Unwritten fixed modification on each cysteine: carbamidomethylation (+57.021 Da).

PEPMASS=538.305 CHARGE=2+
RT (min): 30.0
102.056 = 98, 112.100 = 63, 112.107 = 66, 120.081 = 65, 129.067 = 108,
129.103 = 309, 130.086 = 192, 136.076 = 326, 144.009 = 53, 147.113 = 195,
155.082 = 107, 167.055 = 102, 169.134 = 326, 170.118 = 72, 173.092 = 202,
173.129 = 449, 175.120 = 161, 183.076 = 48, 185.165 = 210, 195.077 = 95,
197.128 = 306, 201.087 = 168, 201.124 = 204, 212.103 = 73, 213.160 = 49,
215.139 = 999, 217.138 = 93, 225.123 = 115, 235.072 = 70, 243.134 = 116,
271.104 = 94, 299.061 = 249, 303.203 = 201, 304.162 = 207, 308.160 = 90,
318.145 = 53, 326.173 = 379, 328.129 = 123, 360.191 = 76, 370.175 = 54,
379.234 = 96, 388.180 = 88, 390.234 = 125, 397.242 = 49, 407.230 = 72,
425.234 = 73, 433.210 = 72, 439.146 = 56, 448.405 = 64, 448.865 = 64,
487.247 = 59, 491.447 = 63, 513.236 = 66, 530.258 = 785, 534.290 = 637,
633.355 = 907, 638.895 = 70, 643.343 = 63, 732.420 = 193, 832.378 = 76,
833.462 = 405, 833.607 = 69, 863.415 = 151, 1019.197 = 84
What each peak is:
147.113	y1 +K
303.203	y3 +GV
390.234	y4 +S
534.290	y6 +GS
633.355	y7 +V
732.420	y8 +V
833.462	y9 +T
243.134	b2 +EI
129.103	y1-H2O
130.086	y1-NH3
225.123	b2-H2O
326.173	b3-H2O
425.234	b4-H2O
102.056	a1
215.139	a2
173.129	int TV-CO
201.124	int TV
Putative IDs:
  EITVVGSSGVK (confidence 99%)
Modifications: none
Intensity explained: 49%
Bonds covered: 7 of 10
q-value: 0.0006
From protein: Pyridine nucleotide-disulfide oxidoreductase (TPE_2252, S6A4S5)

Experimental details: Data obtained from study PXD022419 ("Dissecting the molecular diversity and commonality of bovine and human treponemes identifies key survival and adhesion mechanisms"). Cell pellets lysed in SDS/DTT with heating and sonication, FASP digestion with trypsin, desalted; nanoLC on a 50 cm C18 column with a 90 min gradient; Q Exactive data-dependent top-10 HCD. The sample: organism: Treponema pedis; material: cell pellet. Digestion: trypsin. What were the spectra measured on? Q Exactive.